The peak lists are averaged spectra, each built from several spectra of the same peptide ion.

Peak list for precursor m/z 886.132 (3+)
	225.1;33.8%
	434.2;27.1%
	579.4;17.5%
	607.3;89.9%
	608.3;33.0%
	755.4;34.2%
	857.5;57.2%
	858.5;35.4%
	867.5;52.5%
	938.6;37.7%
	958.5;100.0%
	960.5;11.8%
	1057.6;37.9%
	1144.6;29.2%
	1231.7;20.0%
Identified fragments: 857.5 is y9 | 958.5 is y10 +T | 1057.6 is y11 +V | 1144.6 is y12 +S | 1231.7 is y13 +S | 225.1 is b2 +HS | 607.3 is b6 | 867.5 is b8 +FI | 434.2 is b8^2 | 938.6 is b9 +A | 579.4 is a6 | 608.3 is b6 13C | 858.5 is y9 13C
Possible sequences:
1. HSVIAVFIANEEN[Deamidated]SSVTGIGVDGLVK (confidence 55%)
2. HSVIAVFIAN[Deamidated]EENSSVTGIGVDGLVK (confidence 35%)
The doubt is over which residue is modified.

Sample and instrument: Sample: Zea mays. Acquired with HCD fragmentation. The fragment scans are low resolution (about ±0.5 m/z).